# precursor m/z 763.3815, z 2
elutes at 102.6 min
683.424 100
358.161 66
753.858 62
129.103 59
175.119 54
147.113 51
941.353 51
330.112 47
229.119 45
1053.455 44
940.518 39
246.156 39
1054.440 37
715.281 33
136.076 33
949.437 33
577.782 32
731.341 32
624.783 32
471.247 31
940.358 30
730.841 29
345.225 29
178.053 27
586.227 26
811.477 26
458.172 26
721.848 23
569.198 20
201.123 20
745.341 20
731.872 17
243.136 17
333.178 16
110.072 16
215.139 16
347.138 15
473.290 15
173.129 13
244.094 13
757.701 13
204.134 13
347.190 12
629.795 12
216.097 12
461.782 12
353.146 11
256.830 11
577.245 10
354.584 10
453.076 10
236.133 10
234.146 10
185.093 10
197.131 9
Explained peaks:
- 683.424: y6
- 175.119: y1
- 330.112: b3
- 1053.455: b9
- 940.518: y8
- 246.156: y2
- 715.281: b6
- 345.225: y3
- 586.227: b5
- 811.477: y7
- 458.172: b4
- 569.198: b5-NH3
- 347.138: int(AM(ox)Q)
- 473.290: y4
Match: (pyro)-QAM(ox)QQEQPLQVAR
Assignment confidence: confident, 99%
Calculated monoisotopic mass: 1524.7355 Da
Error: +8.5 ppm
Bonds covered: 9 of 12
Protein: 26S proteasome regulatory subunit 7 (rpt-1, Q18787)
Location: 87-99
Organism: Caenorhabditis elegans
Precursor neutral mass: 1524.748 Da

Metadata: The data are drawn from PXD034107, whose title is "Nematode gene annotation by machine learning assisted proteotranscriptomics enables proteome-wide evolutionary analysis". Organism(s): Caenorhabditis elegans. Proteotranscriptomics study combining RNA sequencing with mass spectrometry proteomics and machine learning quality control to improve gene annotations across many nematode species. Protein extracts from each species were separated by SDS-PAGE and each lane was cut into eight gel slices, which were measured separately. The sample: fraction: gel slice 7. For digestion, trypsin was used. The measurements used Q Exactive as the mass spectrometer and HCD for fragmentation.